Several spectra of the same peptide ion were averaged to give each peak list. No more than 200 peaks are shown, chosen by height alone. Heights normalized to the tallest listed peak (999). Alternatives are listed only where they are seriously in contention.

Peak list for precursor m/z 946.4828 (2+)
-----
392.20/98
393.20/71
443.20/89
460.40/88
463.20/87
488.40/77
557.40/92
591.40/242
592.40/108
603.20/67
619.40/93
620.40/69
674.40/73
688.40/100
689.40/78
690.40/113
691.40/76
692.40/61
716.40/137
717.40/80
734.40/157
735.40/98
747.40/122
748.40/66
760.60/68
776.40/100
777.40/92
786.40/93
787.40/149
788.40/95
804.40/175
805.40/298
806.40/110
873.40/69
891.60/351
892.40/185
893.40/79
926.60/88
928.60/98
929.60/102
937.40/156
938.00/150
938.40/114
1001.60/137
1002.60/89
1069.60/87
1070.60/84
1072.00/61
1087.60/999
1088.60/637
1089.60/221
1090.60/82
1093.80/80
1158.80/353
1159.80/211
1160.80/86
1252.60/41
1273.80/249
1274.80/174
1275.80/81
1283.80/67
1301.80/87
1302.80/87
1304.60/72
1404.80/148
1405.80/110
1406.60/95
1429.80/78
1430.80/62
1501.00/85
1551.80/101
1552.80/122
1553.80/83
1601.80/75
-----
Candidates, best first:
  LGAVFMDAPVSGGVGAATSGK [99%]
Modified residues: none
Molecular formula: C82H134N22O27S
Calculated monoisotopic mass: 1890.9509 Da
Labelled peaks: y4 at 392.20 | a5 at 460.40 | y5 at 463.20 | b5 at 488.40 | y7 at 591.40 | y7 13C at 592.40 | b6 at 619.40 | y8 at 690.40 | b7-H2O at 716.40 | b7-H2O 13C at 717.40 | b7 at 734.40 | b7 13C at 735.40 | y9 at 747.40 | y9 13C at 748.40 | y17++ at 776.40 | b8-H2O or y10-NH3 at 787.40 | y10 at 804.40 | b8 at 805.40 | b8 13C at 806.40 | y11-H2O at 873.40 | y11 at 891.60 | y11 13C at 892.40 | precursor-H2O++ at 937.40 | b10 at 1001.60 | b10 13C at 1002.60 | y13-H2O at 1069.60 | y13 at 1087.60 | y14 at 1158.80 | y14 13C at 1159.80 | b14-H2O at 1283.80 | b14 at 1301.80 | b14 13C at 1302.80 | y16 at 1404.80 | y16 13C at 1405.80 | b16 at 1429.80 | b16 13C at 1430.80 | y17 at 1551.80 | y17 13C at 1552.80 | b18 at 1601.80

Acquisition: Sample species: Danio rerio. Fragmented using CID. Fragment tolerance: 0.5 m/z.